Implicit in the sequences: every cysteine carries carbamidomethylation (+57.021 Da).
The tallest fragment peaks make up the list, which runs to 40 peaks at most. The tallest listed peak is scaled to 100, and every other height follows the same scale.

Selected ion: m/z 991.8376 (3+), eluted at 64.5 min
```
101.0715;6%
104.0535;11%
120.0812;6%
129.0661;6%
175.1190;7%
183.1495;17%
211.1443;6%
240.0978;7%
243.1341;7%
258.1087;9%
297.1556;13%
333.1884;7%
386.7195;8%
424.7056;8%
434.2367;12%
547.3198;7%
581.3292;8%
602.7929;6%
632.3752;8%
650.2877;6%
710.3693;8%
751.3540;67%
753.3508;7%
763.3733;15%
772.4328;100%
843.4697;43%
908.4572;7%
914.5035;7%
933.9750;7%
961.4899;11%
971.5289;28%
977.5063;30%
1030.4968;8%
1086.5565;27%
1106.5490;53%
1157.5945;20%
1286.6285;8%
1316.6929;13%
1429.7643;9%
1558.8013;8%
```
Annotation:
y1 +R: 175.1190
y3 +AS: 333.1884
y4 +T: 434.2367
y5 +L: 547.3198
y7 +PQ: 772.4328
y7^2+: 386.7195
y8 +A: 843.4697
y9 +A: 914.5035
y10 +G: 971.5289
y11 +D: 1086.5565
y12 +A: 1157.5945
y13 +E: 1286.6285
y18^2+: 933.9750
b5: 650.2877
b6 +L: 763.3733
b8 +TI: 977.5063
b9 +E: 1106.5490
b11 +PL: 1316.6929
b12 +L: 1429.7643
b13 +E: 1558.8013
b15^2+ +QE: 908.4572
int. GA: 129.0661
int. PL-CO: 183.1495
int. PL: 211.1443
int. EQ-H2O: 240.0978
int. IE: 243.1341
int. EQ: 258.1087
int. APQ: 297.1556
int. PLLEQ: 581.3292
int. PLLEQE: 710.3693
Q immonium: 101.0715
Assignment: RSDYQLTIEPLLEQEADGAAPQLTASR selected as M+1
How sure: 0.85
Competing matches: none of these (prob. 0.15)
Mods: none | Intensity explained: 79% | Bond coverage: 18 of 26 | Precursor neutral mass: 2972.491 Da (M+1 peak) | Order not fixed by the main ion series: R1-Q5, T7-I8, P10-L11, P21-Q22, A25-S26

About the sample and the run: Taxon: Homo sapiens. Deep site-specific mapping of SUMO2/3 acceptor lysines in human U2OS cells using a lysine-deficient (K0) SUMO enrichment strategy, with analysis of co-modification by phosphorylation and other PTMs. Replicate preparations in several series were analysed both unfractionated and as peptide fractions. Proteolysis was carried out with trypsin. Fragmentation was done with HCD.